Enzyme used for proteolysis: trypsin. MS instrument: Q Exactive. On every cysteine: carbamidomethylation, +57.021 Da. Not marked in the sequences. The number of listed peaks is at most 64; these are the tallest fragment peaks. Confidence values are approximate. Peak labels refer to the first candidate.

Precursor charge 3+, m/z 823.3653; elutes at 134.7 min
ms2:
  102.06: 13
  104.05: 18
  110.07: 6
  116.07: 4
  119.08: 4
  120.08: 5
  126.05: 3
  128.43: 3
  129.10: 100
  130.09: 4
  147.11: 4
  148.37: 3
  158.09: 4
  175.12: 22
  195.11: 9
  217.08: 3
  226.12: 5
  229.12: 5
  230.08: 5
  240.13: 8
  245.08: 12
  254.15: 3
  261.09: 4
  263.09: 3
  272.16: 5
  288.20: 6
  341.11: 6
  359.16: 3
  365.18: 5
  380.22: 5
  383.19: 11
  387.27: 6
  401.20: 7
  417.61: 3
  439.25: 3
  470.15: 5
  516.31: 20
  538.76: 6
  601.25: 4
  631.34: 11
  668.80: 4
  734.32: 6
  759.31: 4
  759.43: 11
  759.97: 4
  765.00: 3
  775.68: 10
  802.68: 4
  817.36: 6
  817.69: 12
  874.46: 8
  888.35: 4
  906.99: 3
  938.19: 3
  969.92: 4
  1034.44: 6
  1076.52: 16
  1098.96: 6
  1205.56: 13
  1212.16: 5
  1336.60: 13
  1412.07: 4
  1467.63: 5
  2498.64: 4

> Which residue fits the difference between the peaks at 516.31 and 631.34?
For a gap of 115.03, the match is aspartate (D), with residue mass 115.03.

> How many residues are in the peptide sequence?
Number of residues: 20.

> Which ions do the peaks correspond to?
y(1) at 175.12, y(2) at 288.20, y(3) at 387.27, y(4) at 516.31, y(5) at 631.34, y(6) at 759.43, y(6)++ at 380.22, y(7) at 874.46, y(9) at 1076.52, y(9)++ at 538.76, y(10) at 1205.56, y(11) at 1336.60, y(11)++ at 668.80, y(12) at 1467.63, y(12)++ at 734.32, y(16)++ at 969.92, y(17)++ at 1034.44, y(18)++ at 1098.96, y(19)+++ at 775.68, b(2) at 272.16, b(3) at 401.20, b(6) at 759.31, b(7) at 888.35, y(1)-NH3 at 158.09, b(2)-H2O at 254.15, b(3)-H2O at 383.19, a(1) at 116.07, precursor-H2O+++ at 817.36, precursor-NH3+++ at 817.69, internal ES at 217.08, internal EV at 229.12, internal ND at 230.08, internal DE at 245.08, internal ME at 261.09, internal MM at 263.09, internal DDK at 359.16, immonium E at 102.06, immonium M at 104.05

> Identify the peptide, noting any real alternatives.
(ac)-TKEENDELMMESDDKDEVIR
Confidence: very strong, 98%